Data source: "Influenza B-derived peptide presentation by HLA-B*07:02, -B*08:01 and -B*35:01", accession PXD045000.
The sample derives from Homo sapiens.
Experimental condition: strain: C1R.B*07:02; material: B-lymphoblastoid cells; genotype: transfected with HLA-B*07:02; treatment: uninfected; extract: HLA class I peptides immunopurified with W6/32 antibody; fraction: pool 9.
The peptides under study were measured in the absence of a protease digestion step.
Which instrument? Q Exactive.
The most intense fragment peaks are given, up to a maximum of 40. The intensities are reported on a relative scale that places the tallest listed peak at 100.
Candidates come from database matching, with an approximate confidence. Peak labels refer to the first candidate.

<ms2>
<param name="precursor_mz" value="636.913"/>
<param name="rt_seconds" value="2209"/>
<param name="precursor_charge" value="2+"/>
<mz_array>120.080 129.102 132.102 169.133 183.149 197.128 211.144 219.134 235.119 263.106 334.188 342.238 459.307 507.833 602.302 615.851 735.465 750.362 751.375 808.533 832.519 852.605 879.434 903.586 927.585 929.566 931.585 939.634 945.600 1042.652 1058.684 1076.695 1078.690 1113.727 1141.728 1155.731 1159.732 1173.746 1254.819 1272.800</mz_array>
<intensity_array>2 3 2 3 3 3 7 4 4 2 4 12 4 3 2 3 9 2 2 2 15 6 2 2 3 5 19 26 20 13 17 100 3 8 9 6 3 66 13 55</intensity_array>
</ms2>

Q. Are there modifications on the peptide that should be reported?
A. Modifications to report: none.

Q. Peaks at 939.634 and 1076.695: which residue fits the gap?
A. The step is 137.061; histidine (H) has residue mass 137.059 and matches it.

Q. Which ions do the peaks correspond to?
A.
- y1 +L, 132.102
- y3 +PL, 342.238
- y7, 852.605
- y8 +S, 939.634
- y9 +H, 1076.695
- y10 +P, 1173.746
- b2 +VP, 197.128
- b3 +H, 334.188
- b8, 931.585
- b10 +PL, 1141.728
- y9-H2O, 1058.684
- y10-H2O, 1155.731
- a2, 169.133
- a8, 903.586
- a10, 1113.727
- int LP-CO, 183.149
- int LP, 211.144
- int PH, 235.119

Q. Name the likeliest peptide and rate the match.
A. VPHSKRLLPLL [0.99]